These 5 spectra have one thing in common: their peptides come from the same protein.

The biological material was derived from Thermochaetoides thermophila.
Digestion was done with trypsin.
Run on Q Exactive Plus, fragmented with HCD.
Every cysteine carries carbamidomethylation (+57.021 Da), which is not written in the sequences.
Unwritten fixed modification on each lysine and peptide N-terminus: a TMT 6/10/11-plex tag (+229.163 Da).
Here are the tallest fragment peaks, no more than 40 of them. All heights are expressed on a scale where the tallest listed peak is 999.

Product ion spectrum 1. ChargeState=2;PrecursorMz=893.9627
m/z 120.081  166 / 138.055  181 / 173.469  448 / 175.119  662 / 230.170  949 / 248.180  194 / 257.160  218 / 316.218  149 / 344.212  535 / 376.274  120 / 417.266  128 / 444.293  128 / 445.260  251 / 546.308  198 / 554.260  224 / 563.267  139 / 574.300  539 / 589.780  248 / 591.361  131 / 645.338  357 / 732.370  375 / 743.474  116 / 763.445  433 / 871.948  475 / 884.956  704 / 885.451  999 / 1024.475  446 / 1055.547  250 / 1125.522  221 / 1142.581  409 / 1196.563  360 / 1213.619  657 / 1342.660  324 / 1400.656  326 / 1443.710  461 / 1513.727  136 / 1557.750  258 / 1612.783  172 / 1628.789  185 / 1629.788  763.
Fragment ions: imm(F) (120.081); y1 (175.119); intact tag (230.170); y2-NH3 (257.160); a1 (316.218); b1 (344.212); a2 (417.266); y4 (444.293); b2 (445.260); a3 (546.308); b3 (574.300); y5 (591.361); b4 (645.338); b5 (732.370); y7 (763.445); p-H2O++ (884.956); p-NH3++ (885.451); b7 (1024.475); y9 (1055.547); b8 (1125.522); y10 (1142.581); b9 (1196.563); y11 (1213.619); y12 (1342.660); b11 (1400.656); y13 (1443.710); b12 (1513.727)
Match: NTEASYETAFGIVR
Probability: 0.99

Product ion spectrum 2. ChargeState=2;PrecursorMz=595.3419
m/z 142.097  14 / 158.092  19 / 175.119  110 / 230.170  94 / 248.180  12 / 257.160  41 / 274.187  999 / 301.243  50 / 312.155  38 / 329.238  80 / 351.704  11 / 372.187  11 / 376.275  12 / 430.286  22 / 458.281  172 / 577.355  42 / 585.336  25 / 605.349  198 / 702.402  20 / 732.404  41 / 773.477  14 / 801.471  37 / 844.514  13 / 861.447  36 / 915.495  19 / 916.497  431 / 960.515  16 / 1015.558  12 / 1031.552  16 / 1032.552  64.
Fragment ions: y1-NH3 (158.092); y1 (175.119); intact tag (230.170); y2-NH3 (257.160); y2 (274.187); a1 (301.243); internal PVD (312.155); b1 (329.238); y3-NH3 (372.187); a2 (430.286); b2 (458.281); a3 (577.355); y5 (585.336); b3 (605.349); b4 (702.402); y6 (732.404); a5 (773.477); b5 (801.471); y7 (861.447); b6 (916.497); b7 (1015.558)
Match: VEFPVDVR
Probability: 0.99

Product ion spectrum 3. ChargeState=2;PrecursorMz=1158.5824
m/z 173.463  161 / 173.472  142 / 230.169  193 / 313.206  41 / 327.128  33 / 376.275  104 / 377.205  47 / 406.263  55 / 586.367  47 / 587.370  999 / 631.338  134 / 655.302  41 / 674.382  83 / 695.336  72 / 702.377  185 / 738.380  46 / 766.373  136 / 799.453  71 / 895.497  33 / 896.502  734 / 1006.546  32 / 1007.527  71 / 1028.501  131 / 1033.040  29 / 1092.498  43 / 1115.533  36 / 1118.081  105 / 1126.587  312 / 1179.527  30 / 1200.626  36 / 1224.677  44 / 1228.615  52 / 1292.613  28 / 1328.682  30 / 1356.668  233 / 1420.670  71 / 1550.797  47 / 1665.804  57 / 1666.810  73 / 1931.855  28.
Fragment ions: intact tag (230.169); internal DPN (327.128); y1 (376.275); b1 (377.205); y3 (587.370); b4-CH4SO (631.338); b4 (695.336); b5-CH4SO (702.377); a5 (738.380); b5 (766.373); y5 (799.453); y6 (896.502); y7-H2O (1006.546); y7-NH3 (1007.527); b9-CH4SO (1028.501); b9 (1092.498); b10-CH4SO (1115.533); p-CH4SO++ (1126.587); b10 (1179.527); y9 (1224.677); b11-CH4SO (1228.615); b11 (1292.613); b12-CH4SO (1356.668); b12 (1420.670); y13 (1550.797); b15-CH4SO (1665.804); b15-CH4SO M+1 (1666.810)
Match: M[Oxidation]FGNAPGGDSIQPPDPNK
Probability: 0.99

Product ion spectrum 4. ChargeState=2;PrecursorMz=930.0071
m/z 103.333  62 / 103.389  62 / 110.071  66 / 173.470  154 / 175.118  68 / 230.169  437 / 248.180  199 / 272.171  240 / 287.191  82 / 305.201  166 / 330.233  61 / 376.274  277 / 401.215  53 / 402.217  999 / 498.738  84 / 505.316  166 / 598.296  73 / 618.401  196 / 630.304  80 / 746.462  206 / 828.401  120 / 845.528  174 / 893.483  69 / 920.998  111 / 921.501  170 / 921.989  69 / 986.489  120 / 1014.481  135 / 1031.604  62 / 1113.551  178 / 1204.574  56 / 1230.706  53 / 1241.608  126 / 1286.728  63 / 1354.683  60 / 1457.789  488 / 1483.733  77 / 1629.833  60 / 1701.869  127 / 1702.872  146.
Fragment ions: intact tag (230.169); b1 (287.191); y1 (376.274); b2 (402.217); y2 (505.316); y3 (618.401); b6 (630.304); y4 (746.462); b8 (828.401); y5 (845.528); p-H2O++ (920.998); p-H2O++ M+1 (921.501); a9 (986.489); b9 (1014.481); y6 (1031.604); b10 (1113.551); b11 (1241.608); y9 (1286.728); b12 (1354.683); y12 (1457.789); b13 (1483.733)
Match: GDGGGGPTWVQIEK
Probability: 0.99

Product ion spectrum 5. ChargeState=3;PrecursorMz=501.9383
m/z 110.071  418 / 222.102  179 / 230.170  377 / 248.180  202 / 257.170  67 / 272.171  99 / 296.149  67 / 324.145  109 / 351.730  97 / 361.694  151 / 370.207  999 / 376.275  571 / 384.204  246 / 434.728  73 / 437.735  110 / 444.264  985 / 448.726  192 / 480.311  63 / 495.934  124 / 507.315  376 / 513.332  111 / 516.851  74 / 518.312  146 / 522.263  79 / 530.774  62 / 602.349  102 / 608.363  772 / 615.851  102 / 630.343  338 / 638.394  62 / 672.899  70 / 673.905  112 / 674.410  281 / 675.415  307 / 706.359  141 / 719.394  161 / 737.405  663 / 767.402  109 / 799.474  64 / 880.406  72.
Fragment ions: imm(H) (110.071); intact tag (230.170); internal WH-CO (296.149); internal WH (324.145); y1 (376.275); b4++ (384.204); y5++ (437.735); b2 (444.264); b5++ (448.726); p-H2O+++ (495.934); y2 (507.315); y6-NH3++ (522.263); y6++ (530.774); a3 (602.349); y3 (608.363); b3 (630.343); y4-H2O (719.394); y4 (737.405); b4 (767.402)
Match: VDWHETMK
Probability: 0.99

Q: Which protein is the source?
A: Alpha-mannosidase (CTHT_0067100, G0SGP6, Chaetomium thermophilum).

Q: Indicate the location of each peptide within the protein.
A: MFGNAPGGDSIQPPDPNK (177-194), GDGGGGPTWVQIEK (494-507), VDWHETMK (834-841), VEFPVDVR (845-852), NTEASYETAFGIVR (853-866).

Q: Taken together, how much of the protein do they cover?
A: 62/1079 residues (6%).